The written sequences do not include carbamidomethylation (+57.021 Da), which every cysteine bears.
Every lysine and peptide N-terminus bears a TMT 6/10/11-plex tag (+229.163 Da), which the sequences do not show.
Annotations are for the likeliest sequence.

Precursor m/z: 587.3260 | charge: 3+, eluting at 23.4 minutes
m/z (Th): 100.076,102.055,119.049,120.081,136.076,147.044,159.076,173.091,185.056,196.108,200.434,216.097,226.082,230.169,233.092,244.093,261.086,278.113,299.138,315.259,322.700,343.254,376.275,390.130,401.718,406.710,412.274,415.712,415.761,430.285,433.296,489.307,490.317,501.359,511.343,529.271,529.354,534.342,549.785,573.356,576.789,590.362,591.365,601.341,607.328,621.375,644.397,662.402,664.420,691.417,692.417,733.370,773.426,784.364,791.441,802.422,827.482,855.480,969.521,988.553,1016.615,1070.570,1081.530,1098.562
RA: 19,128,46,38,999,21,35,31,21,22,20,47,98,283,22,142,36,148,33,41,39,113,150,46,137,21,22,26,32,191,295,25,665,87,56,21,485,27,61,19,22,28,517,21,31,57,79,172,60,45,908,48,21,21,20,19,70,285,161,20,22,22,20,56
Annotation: 376.28 = y1 +K | 433.30 = y2 +G | 490.32 = y3 +G | 591.37 = y4 +T | 662.40 = y5 +A | 791.44 = y6 +E | 343.25 = b1 +I | 430.29 = b2 +S | 529.35 = b3 +V | 692.42 = b4 +Y | 855.48 = b5 +Y | 969.52 = b6 +N | 1098.56 = b7 +E | 573.36 = y4-H2O | 644.40 = y5-H2O | 322.70 = y5-H2O²⁺ | 773.43 = y6-H2O | 412.27 = b2-H2O | 511.34 = b3-H2O | 1081.53 = b7-NH3 | 315.26 = a1 | 501.36 = a3 | 664.42 = a4 | 827.48 = a5 | 1070.57 = a7 | 159.08 = int(TG) | 173.09 = int(AT) | 216.10 = int(TGG) | 226.08 = int(NE-H2O) | 244.09 = int(NE) | 278.11 = int(YN) | 102.06 = Imm-E | 136.08 = Imm-Y | 230.17 = tag ion
Possible peptides:
  ISVYYNEATGGK, probability 99%
Modified residues: only the fixed ones
Chemical formula: C74[13C]8H128N16[15N]2O24
Intensity explained: 87%
From protein: Tubulin beta-7 chain (P09244)
Species: Gallus gallus
Observed mass: 1758.956 Da

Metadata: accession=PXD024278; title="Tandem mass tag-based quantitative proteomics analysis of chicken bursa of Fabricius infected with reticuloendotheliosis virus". The sample material stems from Gallus gallus. Recorded for this sample: strain: specific-pathogen-free chicken; material: bursa of Fabricius; fraction: 5. The protease here was trypsin. Measured on Q Exactive Plus (HCD).